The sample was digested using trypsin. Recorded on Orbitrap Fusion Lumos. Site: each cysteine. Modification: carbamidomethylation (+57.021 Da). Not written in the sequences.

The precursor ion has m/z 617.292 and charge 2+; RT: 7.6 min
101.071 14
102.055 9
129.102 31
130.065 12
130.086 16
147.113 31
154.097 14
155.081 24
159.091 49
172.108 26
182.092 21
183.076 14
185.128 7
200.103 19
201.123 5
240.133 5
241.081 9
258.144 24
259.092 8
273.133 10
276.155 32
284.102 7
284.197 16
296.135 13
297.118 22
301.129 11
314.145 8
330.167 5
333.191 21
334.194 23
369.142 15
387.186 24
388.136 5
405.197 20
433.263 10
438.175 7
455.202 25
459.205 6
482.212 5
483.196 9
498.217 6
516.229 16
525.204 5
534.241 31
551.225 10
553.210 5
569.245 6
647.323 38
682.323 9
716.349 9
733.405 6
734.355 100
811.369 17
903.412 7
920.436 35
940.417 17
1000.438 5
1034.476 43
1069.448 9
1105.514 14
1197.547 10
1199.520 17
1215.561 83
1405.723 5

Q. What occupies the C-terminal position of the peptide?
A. The residue is lysine (K).

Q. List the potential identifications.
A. QANWSLEEEK
Confidence in the match: almost certain, 99%

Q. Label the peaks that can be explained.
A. a1 (101.07) | E immonium (102.06) | y1-H2O (129.10) | y1-NH3 (130.09) | y1 (147.11) | W immonium (159.09) | a2 (172.11) | b2-H2O (182.09) | b2-NH3 (183.08) | b2 (200.10) | int SL (201.12) | int EE-H2O (241.08) | y2-H2O (258.14) | int EE (259.09) | int NW-CO (273.13) | y2 (276.16) | b3-H2O (296.14) | b3-NH3 (297.12) | int NW (301.13) | b3 (314.15) | int SLE (330.17) | y3-H2O (387.19) | int EEE (388.14) | y3 (405.20) | int SLEE (459.21) | b4-H2O (482.21) | b4-NH3 (483.20) | y4-H2O (516.23) | y4 (534.24) | b5-H2O (569.25) | y5 (647.32) | b6-H2O (682.32) | y6-H2O (716.35) | y6 (734.36) | b7-H2O (811.37) | y7-NH3 (903.41) | y7 (920.44) | b8-H2O (940.42) | y8 (1034.48) | b9-H2O (1069.45) | y9 (1105.51)

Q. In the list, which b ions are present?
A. b2 and b3.